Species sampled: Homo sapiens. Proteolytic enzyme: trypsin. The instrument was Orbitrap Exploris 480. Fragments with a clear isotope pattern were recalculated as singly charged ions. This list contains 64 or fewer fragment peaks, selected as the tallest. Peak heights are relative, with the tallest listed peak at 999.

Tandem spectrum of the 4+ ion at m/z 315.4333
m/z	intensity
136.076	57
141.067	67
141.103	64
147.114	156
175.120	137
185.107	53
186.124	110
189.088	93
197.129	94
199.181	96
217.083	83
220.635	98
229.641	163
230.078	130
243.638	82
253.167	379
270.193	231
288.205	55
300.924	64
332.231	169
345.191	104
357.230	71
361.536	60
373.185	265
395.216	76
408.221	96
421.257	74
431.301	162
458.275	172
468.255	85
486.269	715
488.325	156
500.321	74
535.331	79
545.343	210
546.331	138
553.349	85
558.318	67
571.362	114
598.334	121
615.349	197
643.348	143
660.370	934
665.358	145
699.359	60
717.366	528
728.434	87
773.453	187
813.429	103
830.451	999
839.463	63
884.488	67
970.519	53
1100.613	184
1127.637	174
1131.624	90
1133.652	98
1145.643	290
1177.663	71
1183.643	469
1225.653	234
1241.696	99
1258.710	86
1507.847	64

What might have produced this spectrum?
LRSEIDNVK[Carbamidomethyl]K
Match probability: 85%
Also possible: none

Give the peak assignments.
147.114 y1, 243.638 b4 2+, 253.167 b2-NH3, 270.193 b2, 332.231 y2, 357.230 b3, 373.185 internal RSE, 431.301 y3, 458.275 a4, 468.255 b4-H2O, 486.269 b4, 545.343 y4, 643.348 y5-NH3, 660.370 y5, 773.453 y6, 884.488 y7-H2O, 1127.637 y9-H2O, 1145.643 y9, 1258.710 prec

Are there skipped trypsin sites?
n = 1; after R2.

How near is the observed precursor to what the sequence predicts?
We calculate m/z 315.4333, so the error is 0.0 ppm.

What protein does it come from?
Keratin, type II cytoskeletal 1 (KRT1, P04264), residues 408 to 417.